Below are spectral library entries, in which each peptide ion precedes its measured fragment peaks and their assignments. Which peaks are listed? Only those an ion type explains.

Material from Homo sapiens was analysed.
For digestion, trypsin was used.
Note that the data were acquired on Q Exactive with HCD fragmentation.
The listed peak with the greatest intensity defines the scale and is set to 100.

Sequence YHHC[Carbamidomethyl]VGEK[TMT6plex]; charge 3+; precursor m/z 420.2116
821.440|9 (y_5+)
661.409|11 (y_4+)
598.220|10 (b_4+)
570.224|7 (a_4+)
562.341|100 (y_3+)
544.329|9 (y_3-H2O+)
505.319|29 (y_2+)
487.308|9 (y_2-H2O+)
454.189|3 (int HC[Carbamidomethyl]VG)
438.189|43 (b_3+)
435.156|6 (int HHC[Carbamidomethyl])
376.276|85 (y_1+)
349.147|2 (b_5++)
301.130|42 (b_2+)
299.613|9 (b_4++)
298.097|20 (int HC[Carbamidomethyl])
275.125|25 (int HH)
273.134|8 (a_2+)
270.102|6 (int HC[Carbamidomethyl]-CO)
247.130|3 (int HH-CO)
244.157|6 (y_2-H2O++)
230.170|39 (intact tag)
219.599|6 (b_3++)
187.071|3 (int GE)
157.097|2 (int VG)
136.076|59 (immonium Y)
133.043|31 (immonium C(cam))
Confidence in the match: very strong